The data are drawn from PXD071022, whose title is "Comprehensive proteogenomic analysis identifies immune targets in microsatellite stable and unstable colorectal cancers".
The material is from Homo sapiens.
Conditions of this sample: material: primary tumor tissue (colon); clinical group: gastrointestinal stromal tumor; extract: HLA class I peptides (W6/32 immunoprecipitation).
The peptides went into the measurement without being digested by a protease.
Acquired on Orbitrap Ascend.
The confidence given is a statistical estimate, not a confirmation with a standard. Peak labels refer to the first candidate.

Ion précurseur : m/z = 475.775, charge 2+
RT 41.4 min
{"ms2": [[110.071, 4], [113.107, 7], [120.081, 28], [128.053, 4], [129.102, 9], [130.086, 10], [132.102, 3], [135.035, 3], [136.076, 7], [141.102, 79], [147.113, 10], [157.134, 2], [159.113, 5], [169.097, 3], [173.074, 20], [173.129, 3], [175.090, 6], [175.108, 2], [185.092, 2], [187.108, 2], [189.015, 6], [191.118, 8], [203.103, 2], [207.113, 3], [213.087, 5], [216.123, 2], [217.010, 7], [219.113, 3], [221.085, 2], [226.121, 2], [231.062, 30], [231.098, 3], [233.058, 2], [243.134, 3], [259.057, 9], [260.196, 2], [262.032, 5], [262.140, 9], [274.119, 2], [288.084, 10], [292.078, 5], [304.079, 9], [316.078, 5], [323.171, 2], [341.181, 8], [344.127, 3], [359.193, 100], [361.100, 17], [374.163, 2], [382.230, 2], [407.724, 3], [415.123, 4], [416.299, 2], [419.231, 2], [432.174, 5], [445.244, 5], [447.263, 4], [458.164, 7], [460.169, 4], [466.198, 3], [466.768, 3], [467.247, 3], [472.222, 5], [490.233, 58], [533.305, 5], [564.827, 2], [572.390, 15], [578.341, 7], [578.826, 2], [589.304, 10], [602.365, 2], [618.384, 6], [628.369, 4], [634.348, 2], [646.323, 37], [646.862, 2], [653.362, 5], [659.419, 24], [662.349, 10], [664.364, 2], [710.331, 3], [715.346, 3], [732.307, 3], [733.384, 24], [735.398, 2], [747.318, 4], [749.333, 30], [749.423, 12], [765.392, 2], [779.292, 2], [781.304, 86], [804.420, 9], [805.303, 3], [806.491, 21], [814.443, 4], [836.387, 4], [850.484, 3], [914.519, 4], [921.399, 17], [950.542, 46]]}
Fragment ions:
| m/z | ion |
|---|---|
| 120.08 | immonium F |
| 132.10 | y1 |
| 260.20 | y2 |
| 274.12 | b3-18 |
| 416.30 | y3 |
| 447.26 | y8^2+ |
| 466.77 | prec-18^2+ |
| 572.39 | y5 |
| 659.42 | y6 |
| 806.49 | y7 |
| 950.54 | prec |
Best match: GSFSGVRKL [90%]
PTMs: none | Theoretical neutral mass: 949.5345 Da | Backbone bonds with an ion: 7 of 8 | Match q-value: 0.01 | Species: Homo sapiens | Neutral mass: 949.535 Da | Order not shown by the fragments: G5-V6